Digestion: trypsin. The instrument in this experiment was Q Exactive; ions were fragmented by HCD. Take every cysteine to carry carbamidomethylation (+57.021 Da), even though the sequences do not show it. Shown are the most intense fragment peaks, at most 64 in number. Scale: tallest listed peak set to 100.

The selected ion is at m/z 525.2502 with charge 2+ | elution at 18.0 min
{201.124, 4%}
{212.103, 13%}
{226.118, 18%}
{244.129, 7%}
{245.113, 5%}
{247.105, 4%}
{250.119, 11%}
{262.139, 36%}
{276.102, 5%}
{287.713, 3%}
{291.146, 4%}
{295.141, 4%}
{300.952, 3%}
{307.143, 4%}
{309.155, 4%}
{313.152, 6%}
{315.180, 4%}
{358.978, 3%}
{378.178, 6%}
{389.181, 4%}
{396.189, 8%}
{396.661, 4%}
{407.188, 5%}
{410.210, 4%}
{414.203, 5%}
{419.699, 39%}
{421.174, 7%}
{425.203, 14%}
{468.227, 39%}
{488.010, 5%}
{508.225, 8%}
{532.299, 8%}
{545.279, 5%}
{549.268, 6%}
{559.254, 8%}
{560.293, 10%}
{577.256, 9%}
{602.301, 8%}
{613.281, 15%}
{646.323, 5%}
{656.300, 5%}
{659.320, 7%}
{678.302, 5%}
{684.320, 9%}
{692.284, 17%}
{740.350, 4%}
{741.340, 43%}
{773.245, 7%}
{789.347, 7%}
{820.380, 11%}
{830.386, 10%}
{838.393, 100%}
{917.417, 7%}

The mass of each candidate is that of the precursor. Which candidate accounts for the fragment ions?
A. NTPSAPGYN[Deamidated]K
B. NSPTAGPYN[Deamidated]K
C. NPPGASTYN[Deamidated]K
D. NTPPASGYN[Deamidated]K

Answer: C (NPPGASTYN[Deamidated]K). Totals of matched b and y ions: 4 for A, 3 for B, 11 for C and 5 for D.

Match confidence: 95%
Fragment assignments:
ion	m/z
y2	262.139
y3	425.203
y5	613.281
y5++	307.143
y6	684.320
y7	741.340
y8	838.393
y8++	419.699
y9++	468.227
b2	212.103
b3	309.155
y2-H2O	244.129
y2-NH3	245.113
y8-H2O	820.380
b3-H2O	291.146
int PGA	226.118
int PGAS	313.152